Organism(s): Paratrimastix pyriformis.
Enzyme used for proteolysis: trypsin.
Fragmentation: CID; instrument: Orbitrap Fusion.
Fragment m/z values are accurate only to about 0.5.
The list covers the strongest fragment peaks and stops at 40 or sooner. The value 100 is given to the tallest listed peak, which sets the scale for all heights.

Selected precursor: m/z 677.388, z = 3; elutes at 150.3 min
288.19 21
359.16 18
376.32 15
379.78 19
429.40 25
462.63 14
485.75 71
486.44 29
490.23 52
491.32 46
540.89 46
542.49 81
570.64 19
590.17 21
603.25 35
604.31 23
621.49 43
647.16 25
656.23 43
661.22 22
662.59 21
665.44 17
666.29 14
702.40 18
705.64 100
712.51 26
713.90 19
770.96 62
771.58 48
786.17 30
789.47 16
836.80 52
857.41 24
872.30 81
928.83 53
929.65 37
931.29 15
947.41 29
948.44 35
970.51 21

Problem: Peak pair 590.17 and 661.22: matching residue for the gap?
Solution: Between the peaks lies a gap of 71.05, matching alanine (A), for which the residue mass is 71.04.

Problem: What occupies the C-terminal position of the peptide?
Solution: R (arginine).

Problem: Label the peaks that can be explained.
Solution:
m/z 288.19: y2 +IR
m/z 359.16: y3 +A
m/z 490.23: y4 +M
m/z 603.25: y5 +L
m/z 702.40: y6 +V
m/z 789.47: y7 +S
m/z 947.41: y9 +GT
m/z 590.17: b4
m/z 661.22: b5 +A
m/z 379.78: b6 2+ +P
m/z 970.51: b8 +VL
m/z 542.49: b9 2+ +L
m/z 570.64: b10 2+ +G
m/z 621.49: b11 2+ +T
m/z 770.96: b14 2+ +SVL
m/z 836.80: b15 2+ +M
m/z 872.30: b16 2+ +A
m/z 928.83: b17 2+ +I
m/z 857.41: b7 or y17 2+

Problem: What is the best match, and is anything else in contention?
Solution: [TMT6plex]-SSGEAPVLLGTSVLMAIR (confidence 99%)

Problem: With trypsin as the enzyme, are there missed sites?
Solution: It has none.

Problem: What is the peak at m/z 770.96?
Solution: The signal at m/z 770.96 is annotated b14 2+: the first 14 residues (SSGEAPVLLGTSVL), charge 2+.

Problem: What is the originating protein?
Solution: Xanthine dehydrogenase (PAPYR_7178, A0ABQ8UI25), residues 1231 to 1248.

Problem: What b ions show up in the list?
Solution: b4, b5, b6, b8, b9, b10, b11, b14, b15, b16 and b17.